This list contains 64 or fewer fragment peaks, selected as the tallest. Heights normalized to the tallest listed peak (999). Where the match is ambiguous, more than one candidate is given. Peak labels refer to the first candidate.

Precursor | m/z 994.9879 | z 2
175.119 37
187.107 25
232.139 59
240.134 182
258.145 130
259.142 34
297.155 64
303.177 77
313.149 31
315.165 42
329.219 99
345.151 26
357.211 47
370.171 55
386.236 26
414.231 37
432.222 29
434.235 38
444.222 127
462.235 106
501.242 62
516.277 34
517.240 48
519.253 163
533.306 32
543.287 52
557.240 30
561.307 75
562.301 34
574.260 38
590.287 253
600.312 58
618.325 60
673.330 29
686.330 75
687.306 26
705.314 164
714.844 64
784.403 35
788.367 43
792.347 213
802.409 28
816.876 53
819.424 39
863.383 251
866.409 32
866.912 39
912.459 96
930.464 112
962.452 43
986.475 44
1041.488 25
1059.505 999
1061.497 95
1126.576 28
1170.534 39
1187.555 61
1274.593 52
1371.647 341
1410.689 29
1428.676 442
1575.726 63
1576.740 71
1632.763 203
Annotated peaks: y1 = 175.119, y2 = 232.139, y3 = 303.177, y4 = 432.222, y5 = 519.253, y6 = 590.287, y7 = 705.314, y8 = 792.347, y9 = 863.383, y10 = 962.452, y11 = 1059.505, y12 = 1187.555, y13 = 1274.593, y14 = 1371.647, y14^2 = 686.330, y15 = 1428.676, y15^2 = 714.844, y16 = 1575.726, y16^2 = 788.367, y17 = 1632.763, y17^2 = 816.876, y18^2 = 866.409, b2 = 187.107, b3 = 258.145, b4 = 357.211, b5 = 414.231, b6 = 561.307, b7 = 618.325, b9 = 802.409, b10 = 930.464, b12 = 1126.576, y5-H2O = 501.242, y7-H2O = 687.306, y11-H2O = 1041.488, y12-NH3 = 1170.534, b3-H2O = 240.134, b6-H2O = 543.287, b7-H2O = 600.312, b9-H2O = 784.403, b10-H2O = 912.459, a4 = 329.219, a5 = 386.236, a6 = 533.306, p-NH3^2 = 986.475, internal-PSQ = 313.149, internal-SAVG = 315.165, internal-GPSQ = 370.171, y18^2 isotope = 866.912, y16 isotope = 1576.740
Proposed sequence: VSAVGFGPSQPVASN(deam)ASEAGR
Assignment confidence: almost certain, 99%
Modifications: deamidation on N15; Chemical formula: C84H133N25O31; Cleavages seen: 19 of 20; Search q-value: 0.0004; Order taken from the database: V1-S2

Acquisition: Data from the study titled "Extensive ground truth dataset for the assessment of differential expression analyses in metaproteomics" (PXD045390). Digestion was done with trypsin. Data were collected with HCD fragmentation on Orbitrap Exploris 480.